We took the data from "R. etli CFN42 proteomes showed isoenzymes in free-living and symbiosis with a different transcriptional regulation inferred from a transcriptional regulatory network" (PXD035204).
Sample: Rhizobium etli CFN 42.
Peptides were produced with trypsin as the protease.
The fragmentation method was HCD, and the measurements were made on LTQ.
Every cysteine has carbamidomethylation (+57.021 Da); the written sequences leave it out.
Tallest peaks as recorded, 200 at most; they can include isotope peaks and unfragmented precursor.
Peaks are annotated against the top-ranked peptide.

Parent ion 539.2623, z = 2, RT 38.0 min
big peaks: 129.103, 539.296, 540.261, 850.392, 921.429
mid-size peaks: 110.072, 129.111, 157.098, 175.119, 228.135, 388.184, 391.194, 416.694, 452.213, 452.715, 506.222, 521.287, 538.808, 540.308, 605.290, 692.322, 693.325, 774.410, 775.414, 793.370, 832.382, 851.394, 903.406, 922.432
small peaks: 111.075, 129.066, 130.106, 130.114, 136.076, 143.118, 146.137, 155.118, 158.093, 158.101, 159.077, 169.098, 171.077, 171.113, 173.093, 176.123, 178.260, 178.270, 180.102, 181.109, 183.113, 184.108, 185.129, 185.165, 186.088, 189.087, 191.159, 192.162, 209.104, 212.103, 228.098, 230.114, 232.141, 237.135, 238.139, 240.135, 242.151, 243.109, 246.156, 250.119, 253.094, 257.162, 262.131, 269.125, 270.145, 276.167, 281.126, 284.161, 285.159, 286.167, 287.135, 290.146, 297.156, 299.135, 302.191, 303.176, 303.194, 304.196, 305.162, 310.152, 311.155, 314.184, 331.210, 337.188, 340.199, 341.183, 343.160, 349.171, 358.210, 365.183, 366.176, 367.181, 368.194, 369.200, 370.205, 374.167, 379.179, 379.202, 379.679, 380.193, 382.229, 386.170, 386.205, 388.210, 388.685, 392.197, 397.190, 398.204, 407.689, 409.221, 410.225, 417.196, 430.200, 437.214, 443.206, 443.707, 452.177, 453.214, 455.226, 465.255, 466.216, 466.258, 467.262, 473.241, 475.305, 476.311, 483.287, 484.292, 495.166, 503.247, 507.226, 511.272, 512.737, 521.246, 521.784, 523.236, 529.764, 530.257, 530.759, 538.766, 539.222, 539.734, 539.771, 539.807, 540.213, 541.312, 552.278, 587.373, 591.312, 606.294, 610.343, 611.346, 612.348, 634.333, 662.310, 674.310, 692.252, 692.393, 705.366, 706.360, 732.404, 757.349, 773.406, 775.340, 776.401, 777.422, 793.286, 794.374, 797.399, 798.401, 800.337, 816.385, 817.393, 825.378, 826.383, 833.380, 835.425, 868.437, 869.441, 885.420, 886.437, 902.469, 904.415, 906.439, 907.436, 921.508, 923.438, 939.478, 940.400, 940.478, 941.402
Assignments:
175.119 y_1 +R
290.146 y_2 +D
391.194 y_3 +T
506.222 y_4 +D
605.290 y_5 +V
692.322 y_6 +S
793.370 y_7 +T
397.190 y_7(2+)
850.392 y_8 +G
921.429 y_9 +A
157.098 b_2 +GV
228.135 b_3 +A
285.159 b_4 +G
386.205 b_5 +T
473.241 b_6 +S
903.406 b_10
158.093 y_1-NH3
374.167 y_3-NH3
674.310 y_6-H2O
388.184 y_7-H2O(2+)
832.382 y_8-H2O
416.694 y_8-H2O(2+)
452.213 y_9-H2O(2+)
368.194 b_5-H2O
455.226 b_6-H2O
129.103 a_2
257.162 a_4
358.210 a_5
530.257 prec-H2O(2+)
129.066 int AG
143.118 int VA-CO
159.077 int GT
171.077 int TS-H2O
171.113 int VA
189.087 int TS
212.103 int AGT-H2O
230.114 int AGT
130.106 a_2 iso1
158.101 b_2 iso1
176.123 y_1 iso1
388.685 y_7-H2O(2+) iso1
392.197 y_3 iso1
417.196 y_8-H2O(2+) iso1
452.715 y_9-H2O(2+) iso1
453.214 y_9-H2O(2+) iso2
507.226 y_4 iso1
530.759 prec-H2O(2+) iso1
606.294 y_5 iso1
693.325 y_6 iso1
794.374 y_7 iso1
833.380 y_8-H2O iso1
851.394 y_8 iso1
904.415 b_10 iso1
922.432 y_9 iso1
923.438 y_9 iso2
Peptide call: GVAGTSVDTDR
Probability: 0.99
Next best: n/a
Modifications: none | Chemical formula: C42H72N14O19 | Calculated mass: 1076.5098 Da | Precursor mass error: +0.2 ppm | Intensity explained: 50% | Cleavages seen: 9 of 10 | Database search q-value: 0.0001 | Species: Rhizobium etli | Observed mass: 1076.510 Da | Residues whose order the peaks leave open: G1-V2